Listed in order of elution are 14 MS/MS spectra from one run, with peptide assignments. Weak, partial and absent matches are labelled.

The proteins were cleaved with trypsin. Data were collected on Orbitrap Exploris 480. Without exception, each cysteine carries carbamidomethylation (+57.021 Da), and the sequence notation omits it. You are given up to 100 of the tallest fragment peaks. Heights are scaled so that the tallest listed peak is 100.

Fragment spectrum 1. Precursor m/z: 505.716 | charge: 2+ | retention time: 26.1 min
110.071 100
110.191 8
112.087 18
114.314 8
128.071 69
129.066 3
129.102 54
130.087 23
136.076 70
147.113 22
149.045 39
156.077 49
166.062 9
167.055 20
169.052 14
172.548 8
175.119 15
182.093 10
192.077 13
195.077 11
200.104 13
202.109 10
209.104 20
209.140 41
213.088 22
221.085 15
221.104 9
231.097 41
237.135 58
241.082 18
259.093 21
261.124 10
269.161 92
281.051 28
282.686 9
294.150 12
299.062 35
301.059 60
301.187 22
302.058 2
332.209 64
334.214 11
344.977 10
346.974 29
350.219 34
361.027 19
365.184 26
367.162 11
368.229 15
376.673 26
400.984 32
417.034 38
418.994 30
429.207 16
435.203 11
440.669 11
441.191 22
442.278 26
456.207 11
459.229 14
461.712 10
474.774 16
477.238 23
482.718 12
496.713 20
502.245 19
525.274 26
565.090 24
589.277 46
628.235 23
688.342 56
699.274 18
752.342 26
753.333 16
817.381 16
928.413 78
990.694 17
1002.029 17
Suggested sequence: EEYSHAM(+15.99)K
Probability: 0.99
Ions assigned: imm. H = 110.071, y1-H2O = 129.102, y1-NH3 = 130.087, imm. Y = 136.076, y1 = 147.113, a2 = 231.097, b2-H2O = 241.082, b2 = 259.093, y2 = 294.150, y3-CH4SO = 301.187, y3 = 365.184, y6++ = 376.673, y7++ = 441.191, parent-H2O++ = 496.713, y4 = 502.245, y5-CH4SO = 525.274, y5 = 589.277, b5-H2O = 628.235, y6-CH4SO = 688.342, b6-H2O = 699.274, y6 = 752.342, y7-CH4SO = 817.381

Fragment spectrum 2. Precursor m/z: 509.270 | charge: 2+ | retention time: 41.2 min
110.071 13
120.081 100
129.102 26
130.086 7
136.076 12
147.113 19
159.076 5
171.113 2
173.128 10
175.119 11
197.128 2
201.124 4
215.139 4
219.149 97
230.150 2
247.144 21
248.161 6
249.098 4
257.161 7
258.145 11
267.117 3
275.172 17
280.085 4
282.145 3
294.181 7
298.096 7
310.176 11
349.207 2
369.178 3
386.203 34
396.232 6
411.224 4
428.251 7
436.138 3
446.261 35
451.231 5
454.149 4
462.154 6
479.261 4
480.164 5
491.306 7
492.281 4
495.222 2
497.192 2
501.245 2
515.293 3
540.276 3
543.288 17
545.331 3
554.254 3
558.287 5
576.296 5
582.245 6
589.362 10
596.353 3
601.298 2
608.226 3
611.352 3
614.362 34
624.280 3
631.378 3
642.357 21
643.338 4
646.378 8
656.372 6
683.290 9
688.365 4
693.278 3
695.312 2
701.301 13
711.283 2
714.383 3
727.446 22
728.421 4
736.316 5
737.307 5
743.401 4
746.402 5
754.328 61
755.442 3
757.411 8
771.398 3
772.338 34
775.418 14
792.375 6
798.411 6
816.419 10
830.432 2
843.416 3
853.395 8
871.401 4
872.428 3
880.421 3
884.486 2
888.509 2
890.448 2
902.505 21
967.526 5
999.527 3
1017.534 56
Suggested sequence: DRDTILER
Probability: 0.90
Ions assigned: y1 = 175.119, b5 = 601.298, y5-NH3 = 614.362, y5 = 631.378, b6 = 714.383, y6 = 746.402, b7 = 843.416, y7-H2O = 884.486, y7 = 902.505, parent = 1017.534

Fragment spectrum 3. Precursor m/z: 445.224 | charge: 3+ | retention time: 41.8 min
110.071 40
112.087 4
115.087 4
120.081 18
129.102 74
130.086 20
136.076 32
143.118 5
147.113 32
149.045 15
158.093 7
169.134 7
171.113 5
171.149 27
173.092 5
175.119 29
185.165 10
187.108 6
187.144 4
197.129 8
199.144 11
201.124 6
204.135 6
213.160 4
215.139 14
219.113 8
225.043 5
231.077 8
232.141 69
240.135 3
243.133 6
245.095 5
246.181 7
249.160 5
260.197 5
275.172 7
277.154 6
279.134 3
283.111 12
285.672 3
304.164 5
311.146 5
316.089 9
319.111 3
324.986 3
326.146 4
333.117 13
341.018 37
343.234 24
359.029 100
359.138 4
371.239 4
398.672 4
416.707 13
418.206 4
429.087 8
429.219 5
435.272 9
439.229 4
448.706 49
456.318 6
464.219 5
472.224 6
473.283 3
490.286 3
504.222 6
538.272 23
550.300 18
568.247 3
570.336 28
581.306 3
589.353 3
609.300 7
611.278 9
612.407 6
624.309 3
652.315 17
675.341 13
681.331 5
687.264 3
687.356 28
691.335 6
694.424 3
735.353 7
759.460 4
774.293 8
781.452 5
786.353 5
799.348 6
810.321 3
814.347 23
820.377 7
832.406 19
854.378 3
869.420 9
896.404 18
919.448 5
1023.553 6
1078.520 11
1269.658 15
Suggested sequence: M(+15.99)YGGQSTHIPVK
Probability: 0.99
Ions assigned: imm. H = 110.071, y1-H2O = 129.102, y1-NH3 = 130.086, imm. Y = 136.076, y1 = 147.113, y2 = 246.181, a2 = 283.111, y3 = 343.234, y4 = 456.318, y6 = 694.424, y7 = 781.452, b8-CH4SO = 814.347, y10 = 1023.553

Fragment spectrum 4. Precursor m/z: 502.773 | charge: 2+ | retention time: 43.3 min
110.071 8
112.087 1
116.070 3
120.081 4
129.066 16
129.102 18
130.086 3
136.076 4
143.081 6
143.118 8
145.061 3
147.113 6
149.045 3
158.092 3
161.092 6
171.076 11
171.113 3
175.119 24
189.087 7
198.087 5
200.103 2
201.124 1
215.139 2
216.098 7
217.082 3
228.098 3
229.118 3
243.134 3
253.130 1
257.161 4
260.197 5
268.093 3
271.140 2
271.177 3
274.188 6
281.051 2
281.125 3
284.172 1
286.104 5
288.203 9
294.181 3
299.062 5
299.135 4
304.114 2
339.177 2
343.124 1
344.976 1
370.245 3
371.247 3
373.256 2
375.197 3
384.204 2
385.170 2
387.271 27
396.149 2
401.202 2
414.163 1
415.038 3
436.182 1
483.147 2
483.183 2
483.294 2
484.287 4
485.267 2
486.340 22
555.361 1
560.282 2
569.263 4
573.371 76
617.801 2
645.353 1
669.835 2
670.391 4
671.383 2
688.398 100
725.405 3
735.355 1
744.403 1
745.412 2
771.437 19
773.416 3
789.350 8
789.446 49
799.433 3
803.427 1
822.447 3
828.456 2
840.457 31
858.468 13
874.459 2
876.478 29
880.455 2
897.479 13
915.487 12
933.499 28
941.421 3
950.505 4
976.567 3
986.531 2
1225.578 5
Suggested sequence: AGSTDSVVIR
Probability: 0.99
Ions assigned: imm. R-NH3 = 112.087, b2 = 129.066, int GS = 145.061, y1-NH3 = 158.092, int ST-CO = 161.092, int ST-H2O = 171.076, y1 = 175.119, int ST = 189.087, b3-H2O = 198.087, b3 = 216.098, int TD = 217.082, y2-NH3 = 271.177, int STD-H2O = 286.104, y2 = 288.203, b4-H2O = 299.135, int STD = 304.114, y3-NH3 = 370.245, y3 = 387.271, int DSVV = 401.202, b5-H2O = 414.163, y4 = 486.340, y5-H2O = 555.361, y5 = 573.371, y6-H2O = 670.391, y6 = 688.398, y7-H2O = 771.437, y7 = 789.446, y8-H2O = 858.468, y8 = 876.478, y9-H2O = 915.487, y9 = 933.499

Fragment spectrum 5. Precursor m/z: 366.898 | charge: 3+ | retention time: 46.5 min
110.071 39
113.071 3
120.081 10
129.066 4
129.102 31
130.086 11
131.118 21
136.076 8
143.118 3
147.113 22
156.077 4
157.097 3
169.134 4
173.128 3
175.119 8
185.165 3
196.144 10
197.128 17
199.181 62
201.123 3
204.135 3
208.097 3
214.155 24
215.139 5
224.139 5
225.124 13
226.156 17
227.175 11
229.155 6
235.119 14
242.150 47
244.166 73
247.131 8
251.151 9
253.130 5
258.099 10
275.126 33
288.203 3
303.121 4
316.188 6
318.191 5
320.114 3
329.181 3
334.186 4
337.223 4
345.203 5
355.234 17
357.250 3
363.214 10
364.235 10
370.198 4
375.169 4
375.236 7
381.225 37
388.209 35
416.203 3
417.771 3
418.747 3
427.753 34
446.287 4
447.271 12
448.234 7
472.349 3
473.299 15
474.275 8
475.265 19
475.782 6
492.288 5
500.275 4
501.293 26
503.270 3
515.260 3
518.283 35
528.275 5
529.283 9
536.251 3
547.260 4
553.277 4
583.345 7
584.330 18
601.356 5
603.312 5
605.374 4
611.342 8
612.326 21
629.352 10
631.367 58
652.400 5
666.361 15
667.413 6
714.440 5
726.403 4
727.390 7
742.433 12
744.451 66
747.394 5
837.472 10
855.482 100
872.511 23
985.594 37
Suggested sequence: LLQILHHPK
Probability: 0.99
Ions assigned: imm. H = 110.071, y1-H2O = 129.102, y1-NH3 = 130.086, y1 = 147.113, a2 = 199.181, int LQ-CO = 214.155, y2-H2O = 226.156, b2 = 227.175, int HP = 235.119, int LQ = 242.150, y2 = 244.166, int HH-CO = 247.131, int LH = 251.151, int HH = 275.126, y5++ = 316.188, b3-H2O = 337.223, b3 = 355.234, y3-H2O = 363.214, int ILH = 364.235, y3 = 381.225, int LHH = 388.209, y4-H2O = 500.275, int ILHH = 501.293, y4 = 518.283, y5 = 631.367, y6 = 744.451, y7-NH3 = 855.482, y7 = 872.511, y8 = 985.594

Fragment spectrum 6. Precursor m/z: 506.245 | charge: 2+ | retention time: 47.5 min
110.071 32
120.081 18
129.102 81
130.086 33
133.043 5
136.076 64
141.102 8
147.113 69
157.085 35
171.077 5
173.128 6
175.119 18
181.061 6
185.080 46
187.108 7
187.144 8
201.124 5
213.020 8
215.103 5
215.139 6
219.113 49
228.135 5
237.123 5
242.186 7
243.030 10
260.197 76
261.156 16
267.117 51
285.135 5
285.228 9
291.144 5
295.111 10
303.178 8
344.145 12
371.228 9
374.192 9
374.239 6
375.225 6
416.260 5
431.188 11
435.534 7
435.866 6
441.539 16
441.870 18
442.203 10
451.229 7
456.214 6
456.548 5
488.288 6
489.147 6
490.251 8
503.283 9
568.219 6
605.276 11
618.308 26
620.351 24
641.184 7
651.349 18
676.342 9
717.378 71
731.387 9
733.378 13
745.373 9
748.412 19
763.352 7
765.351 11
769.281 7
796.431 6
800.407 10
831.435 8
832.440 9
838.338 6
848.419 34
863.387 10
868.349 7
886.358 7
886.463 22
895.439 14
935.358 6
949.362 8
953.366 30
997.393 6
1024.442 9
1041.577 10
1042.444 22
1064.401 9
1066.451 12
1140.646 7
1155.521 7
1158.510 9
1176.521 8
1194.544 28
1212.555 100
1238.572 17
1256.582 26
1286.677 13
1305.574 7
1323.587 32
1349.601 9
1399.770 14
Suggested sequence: YMVDEINK
Probability: 0.99
Ions assigned: y1-H2O = 129.102, y1-NH3 = 130.086, imm. Y = 136.076, y1 = 147.113, y2 = 261.156, a2 = 267.117, b2 = 295.111, int VDE = 344.145, y3 = 374.239, y4 = 503.283, y5 = 618.308, y6 = 717.378, y7 = 848.419

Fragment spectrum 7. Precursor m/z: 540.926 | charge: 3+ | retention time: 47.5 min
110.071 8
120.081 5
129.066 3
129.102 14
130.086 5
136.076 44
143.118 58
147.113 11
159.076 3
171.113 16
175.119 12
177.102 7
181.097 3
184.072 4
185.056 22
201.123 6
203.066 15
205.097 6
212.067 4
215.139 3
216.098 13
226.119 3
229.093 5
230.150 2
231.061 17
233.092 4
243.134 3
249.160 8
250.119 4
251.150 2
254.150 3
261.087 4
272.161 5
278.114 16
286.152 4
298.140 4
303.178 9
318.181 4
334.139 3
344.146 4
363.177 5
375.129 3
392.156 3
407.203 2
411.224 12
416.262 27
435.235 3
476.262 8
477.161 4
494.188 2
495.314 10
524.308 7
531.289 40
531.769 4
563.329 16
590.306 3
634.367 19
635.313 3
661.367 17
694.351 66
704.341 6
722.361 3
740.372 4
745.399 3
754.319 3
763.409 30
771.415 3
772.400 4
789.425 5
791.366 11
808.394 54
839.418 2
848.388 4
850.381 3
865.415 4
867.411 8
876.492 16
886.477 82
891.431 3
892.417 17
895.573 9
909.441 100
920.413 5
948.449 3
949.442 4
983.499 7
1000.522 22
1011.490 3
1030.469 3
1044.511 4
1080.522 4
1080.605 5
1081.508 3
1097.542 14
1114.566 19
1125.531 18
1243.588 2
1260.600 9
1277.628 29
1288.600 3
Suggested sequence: DDIYNNPQHIYTK
Probability: 0.99
Ions assigned: imm. H = 110.071, y1-H2O = 129.102, y1-NH3 = 130.086, imm. Y = 136.076, y1 = 147.113, a2 = 203.066, y2-H2O = 230.150, b2 = 231.061, b3 = 344.146, int PQH = 363.177, int YNN = 392.156, y3 = 411.224, int PQHI = 476.262, y4 = 524.308, y5 = 661.367, int PQHIYT = 740.372, y6-H2O = 771.415, y6-NH3 = 772.400, y6 = 789.425, y7 = 886.477, y8-NH3 = 983.499, y8 = 1000.522, y9-NH3 = 1097.542, y9 = 1114.566, y10-NH3 = 1260.600, y10 = 1277.628

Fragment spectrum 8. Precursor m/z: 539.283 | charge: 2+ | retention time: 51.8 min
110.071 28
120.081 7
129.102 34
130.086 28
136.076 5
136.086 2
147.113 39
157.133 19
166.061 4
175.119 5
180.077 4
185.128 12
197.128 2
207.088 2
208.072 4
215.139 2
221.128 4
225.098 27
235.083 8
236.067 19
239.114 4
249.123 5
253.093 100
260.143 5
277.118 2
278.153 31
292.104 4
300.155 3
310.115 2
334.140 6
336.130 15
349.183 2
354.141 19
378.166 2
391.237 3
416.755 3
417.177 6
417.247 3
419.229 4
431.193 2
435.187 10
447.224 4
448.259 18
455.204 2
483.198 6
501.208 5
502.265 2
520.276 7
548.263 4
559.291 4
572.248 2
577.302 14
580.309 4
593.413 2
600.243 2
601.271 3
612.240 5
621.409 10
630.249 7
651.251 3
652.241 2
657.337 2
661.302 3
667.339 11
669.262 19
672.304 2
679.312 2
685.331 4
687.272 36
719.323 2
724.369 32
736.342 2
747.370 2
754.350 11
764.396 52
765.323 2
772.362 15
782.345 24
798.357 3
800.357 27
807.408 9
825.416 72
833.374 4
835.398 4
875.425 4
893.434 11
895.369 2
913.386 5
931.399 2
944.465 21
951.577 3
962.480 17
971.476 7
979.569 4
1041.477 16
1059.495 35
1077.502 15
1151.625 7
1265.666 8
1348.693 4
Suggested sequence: ALEPSYLER
Probability: 0.90
Ions assigned: imm. Y = 136.076, a2 = 157.133, y1 = 175.119, b2 = 185.128, y3 = 417.247, y7++ = 447.224, y4 = 580.309, y5 = 667.339, y6-NH3 = 747.370, y6 = 764.396, y7-H2O = 875.425, y7 = 893.434

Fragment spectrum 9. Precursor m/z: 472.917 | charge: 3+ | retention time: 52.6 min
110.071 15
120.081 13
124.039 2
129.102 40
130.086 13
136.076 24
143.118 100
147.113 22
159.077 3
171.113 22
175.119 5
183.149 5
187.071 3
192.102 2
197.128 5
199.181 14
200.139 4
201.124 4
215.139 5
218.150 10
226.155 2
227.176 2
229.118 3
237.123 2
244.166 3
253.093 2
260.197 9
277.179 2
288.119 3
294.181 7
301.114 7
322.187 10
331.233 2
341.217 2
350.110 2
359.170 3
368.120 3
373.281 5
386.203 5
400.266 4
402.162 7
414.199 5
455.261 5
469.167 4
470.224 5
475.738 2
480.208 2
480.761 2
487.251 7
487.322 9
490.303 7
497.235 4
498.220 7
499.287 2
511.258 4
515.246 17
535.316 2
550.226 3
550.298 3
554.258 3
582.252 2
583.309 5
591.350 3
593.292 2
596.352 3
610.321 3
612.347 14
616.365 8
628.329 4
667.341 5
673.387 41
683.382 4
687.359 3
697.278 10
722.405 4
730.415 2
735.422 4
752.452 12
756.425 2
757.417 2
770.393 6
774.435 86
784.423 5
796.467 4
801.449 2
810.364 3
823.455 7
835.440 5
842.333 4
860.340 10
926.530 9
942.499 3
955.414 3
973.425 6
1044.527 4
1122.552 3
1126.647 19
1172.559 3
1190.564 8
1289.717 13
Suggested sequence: LIDDHTVEYIAK
Probability: 0.99
Ions assigned: imm. H = 110.071, y1-H2O = 129.102, y1-NH3 = 130.086, imm. Y = 136.076, y1 = 147.113, a2 = 199.181, y2-H2O = 200.139, y2-NH3 = 201.124, y2 = 218.150, b2 = 227.176, y3 = 331.233, y8++ = 480.761, y6 = 722.405, y7 = 823.455, y8-H2O = 942.499, y10-H2O = 1172.559, y10 = 1190.564

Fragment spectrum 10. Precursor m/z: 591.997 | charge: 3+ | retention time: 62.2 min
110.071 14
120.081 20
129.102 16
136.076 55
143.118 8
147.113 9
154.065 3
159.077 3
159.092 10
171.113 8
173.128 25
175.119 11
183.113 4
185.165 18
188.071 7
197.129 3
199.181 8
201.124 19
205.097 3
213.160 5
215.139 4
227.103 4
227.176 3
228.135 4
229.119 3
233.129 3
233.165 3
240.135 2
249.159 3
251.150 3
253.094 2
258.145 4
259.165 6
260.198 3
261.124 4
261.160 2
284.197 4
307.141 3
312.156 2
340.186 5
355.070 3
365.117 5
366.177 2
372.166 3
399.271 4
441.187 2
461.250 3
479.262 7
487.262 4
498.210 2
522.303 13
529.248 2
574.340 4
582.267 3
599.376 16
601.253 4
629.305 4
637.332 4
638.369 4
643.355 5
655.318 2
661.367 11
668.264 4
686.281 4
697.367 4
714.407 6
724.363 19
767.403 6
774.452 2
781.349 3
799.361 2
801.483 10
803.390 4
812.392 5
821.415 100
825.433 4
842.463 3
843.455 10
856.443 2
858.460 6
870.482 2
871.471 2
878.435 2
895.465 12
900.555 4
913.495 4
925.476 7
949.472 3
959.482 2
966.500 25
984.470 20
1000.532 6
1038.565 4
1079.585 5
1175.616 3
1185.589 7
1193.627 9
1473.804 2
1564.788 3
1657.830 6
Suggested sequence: KGAGFLSISAQDPELLK
Probability: 0.90
Ions assigned: b3-H2O++ = 120.081, y1-H2O = 129.102, y1 = 147.113, b3-NH3 = 240.135, y2 = 260.198, b5 = 461.250, b6 = 574.340, y5 = 599.376, b7-H2O = 643.355, b7 = 661.367, y6 = 714.407, b8 = 774.452, y7-NH3 = 825.433, y7 = 842.463, y8 = 913.495, y9 = 1000.532, b12 = 1175.616

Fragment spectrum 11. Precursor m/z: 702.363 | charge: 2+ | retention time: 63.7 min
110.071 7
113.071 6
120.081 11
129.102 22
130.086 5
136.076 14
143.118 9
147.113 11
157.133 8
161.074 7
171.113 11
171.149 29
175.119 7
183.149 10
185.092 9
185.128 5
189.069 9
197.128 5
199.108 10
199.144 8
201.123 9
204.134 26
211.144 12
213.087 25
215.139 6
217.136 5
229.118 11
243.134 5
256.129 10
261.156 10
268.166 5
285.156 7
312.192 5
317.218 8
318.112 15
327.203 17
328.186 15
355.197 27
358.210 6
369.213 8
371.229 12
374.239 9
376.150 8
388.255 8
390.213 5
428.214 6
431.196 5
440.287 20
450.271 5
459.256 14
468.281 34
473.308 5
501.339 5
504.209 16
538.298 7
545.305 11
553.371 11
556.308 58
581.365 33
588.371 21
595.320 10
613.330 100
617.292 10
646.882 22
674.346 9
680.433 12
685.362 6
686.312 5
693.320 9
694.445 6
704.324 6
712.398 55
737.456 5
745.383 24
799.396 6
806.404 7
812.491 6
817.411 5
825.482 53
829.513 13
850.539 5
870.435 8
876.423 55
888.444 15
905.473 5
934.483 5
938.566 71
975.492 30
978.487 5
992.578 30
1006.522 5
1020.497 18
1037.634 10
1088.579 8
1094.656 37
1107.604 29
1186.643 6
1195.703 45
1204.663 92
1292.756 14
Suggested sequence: GINVDVISSEWGK
Probability: 0.90
Ions assigned: y1-H2O = 129.102, y1-NH3 = 130.086, a2 = 143.118, y1 = 147.113, b2 = 171.113, y2 = 204.134, b3 = 285.156, y3 = 390.213, y6 = 693.320, y7 = 806.404, y8-NH3 = 888.444, y8 = 905.473, y9 = 1020.497
Probable second peptide in the scan: GMELVMAEGLEAR (2+, m/z 703.34): y1 = 175.119, b2 = 189.069, b3 = 318.112, b4 = 431.196, y5 = 545.305, y6 = 674.346, y7 = 745.383, y8 = 876.423, y9 = 975.492, y10 = 1088.579

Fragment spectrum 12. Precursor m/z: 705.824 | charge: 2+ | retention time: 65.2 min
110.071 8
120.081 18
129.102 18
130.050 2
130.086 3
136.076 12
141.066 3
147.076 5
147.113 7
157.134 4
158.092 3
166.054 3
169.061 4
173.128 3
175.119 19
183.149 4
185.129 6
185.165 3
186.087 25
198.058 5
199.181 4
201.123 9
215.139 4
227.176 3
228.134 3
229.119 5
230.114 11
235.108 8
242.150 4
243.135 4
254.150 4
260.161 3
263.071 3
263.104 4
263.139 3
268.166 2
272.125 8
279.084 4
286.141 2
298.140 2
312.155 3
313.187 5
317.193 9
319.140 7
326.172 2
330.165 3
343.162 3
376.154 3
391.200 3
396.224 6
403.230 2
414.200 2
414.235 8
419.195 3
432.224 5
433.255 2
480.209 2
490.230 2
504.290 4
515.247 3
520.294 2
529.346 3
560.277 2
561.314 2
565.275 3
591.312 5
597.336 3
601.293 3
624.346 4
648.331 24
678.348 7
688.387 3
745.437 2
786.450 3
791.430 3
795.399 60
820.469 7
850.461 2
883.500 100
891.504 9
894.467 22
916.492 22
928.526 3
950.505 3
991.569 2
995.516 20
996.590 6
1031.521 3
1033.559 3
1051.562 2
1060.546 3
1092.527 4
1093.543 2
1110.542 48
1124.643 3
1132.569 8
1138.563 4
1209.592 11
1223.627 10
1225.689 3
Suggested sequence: M(+15.99)MTDPIADMLTR
Probability: 0.45
Not ruled out: MM(+15.99)TDPIADMLTR, probability 0.45
Same sequence; the site is what is uncertain.
Ions assigned under the best match: y1-NH3 = 158.092, y1 = 175.119, b2 = 279.084, y4 = 520.294, y8 = 916.492, y9 = 1031.521, y10 = 1132.569

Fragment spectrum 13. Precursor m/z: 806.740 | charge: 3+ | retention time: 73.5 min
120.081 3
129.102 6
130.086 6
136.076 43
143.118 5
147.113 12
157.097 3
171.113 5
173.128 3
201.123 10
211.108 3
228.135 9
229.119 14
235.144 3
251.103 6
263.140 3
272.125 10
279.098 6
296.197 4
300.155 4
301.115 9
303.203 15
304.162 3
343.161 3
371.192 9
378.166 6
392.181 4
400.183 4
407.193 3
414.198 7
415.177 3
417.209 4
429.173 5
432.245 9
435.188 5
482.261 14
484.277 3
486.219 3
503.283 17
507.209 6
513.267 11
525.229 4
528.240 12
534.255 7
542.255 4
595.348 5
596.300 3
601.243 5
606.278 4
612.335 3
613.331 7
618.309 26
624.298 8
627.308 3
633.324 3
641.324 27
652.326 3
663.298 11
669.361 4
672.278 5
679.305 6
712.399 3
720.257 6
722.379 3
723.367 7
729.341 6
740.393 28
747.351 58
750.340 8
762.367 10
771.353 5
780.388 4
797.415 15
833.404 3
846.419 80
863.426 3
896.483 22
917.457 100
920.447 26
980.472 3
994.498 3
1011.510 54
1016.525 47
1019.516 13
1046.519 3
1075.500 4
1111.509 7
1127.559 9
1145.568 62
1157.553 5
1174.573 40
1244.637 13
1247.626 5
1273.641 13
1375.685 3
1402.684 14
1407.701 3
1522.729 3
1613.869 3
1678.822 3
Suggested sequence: VQDGQIVGVDYVEVAVEDAEGVK
Probability: 0.99
Ions assigned: y1-H2O = 129.102, y1-NH3 = 130.086, imm. Y = 136.076, int VA-CO = 143.118, y1 = 147.113, int VG = 157.097, int VA = 171.113, b2-NH3 = 211.108, b2 = 228.135, int VE = 229.119, int YV-CO = 235.144, int DY-CO = 251.103, int YV = 263.140, int GVD = 272.125, int DY = 279.098, int EVA = 300.155, int QDG = 301.115, y3 = 303.203, b3 = 343.161, int VGVD = 371.192, int VDY = 378.166, int YVE = 392.181, b4 = 400.183, int DGQI = 414.198, int QDGQ = 429.173, y4 = 432.245, int GVDY = 435.188, y5 = 503.283, int DYVE = 507.209, b5 = 528.240, a6 = 613.331, y6 = 618.309, b6-NH3 = 624.298, b6 = 641.324, a7 = 712.399, b7-H2O = 722.379, b7-NH3 = 723.367, y7-H2O = 729.341, b7 = 740.393, y7 = 747.351, b8-NH3 = 780.388, b8 = 797.415, y8 = 846.419, b9 = 896.483, y9 = 917.457, b10 = 1011.510, y10 = 1016.525, y11-H2O = 1127.559, y11 = 1145.568, b11-NH3 = 1157.553, b11 = 1174.573, y12 = 1244.637, b12 = 1273.641, b13 = 1402.684, y13 = 1407.701, y14 = 1522.729, y16 = 1678.822
Probable second peptide in the scan: SISTIMEQAAEAFSK (2+, m/z 806.90): b2 = 201.123, b6 = 633.324, y6 = 652.326, b7 = 762.367, y9 = 980.472, y10 = 1111.509

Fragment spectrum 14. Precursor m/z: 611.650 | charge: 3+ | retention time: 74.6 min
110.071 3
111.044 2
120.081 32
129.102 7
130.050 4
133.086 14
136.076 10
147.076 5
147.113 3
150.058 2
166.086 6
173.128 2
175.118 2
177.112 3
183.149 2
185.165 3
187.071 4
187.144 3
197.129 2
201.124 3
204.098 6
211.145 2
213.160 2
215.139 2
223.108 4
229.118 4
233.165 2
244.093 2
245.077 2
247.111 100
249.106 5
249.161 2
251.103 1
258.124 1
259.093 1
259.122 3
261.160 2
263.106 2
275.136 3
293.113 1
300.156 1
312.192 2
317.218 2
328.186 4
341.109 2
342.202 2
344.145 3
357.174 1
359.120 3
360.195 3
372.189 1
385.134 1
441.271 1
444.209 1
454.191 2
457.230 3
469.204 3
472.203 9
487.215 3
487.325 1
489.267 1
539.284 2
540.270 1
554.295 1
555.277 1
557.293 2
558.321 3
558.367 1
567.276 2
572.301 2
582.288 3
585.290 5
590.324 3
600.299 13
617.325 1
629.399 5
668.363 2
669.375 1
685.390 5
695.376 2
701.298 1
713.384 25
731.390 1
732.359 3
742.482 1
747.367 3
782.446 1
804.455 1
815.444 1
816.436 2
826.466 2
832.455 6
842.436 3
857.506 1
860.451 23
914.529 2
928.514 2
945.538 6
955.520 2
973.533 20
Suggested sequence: EEVDEVFAGDIAAAVGLK
Probability: 0.90
Ions assigned: imm. F = 120.081, y1-H2O = 129.102, y1 = 147.113, b2 = 259.093, y3 = 317.218, y5 = 487.325, y6 = 558.367, y7 = 629.399, b6 = 701.298, y8 = 742.482, y9 = 857.506, y10 = 914.529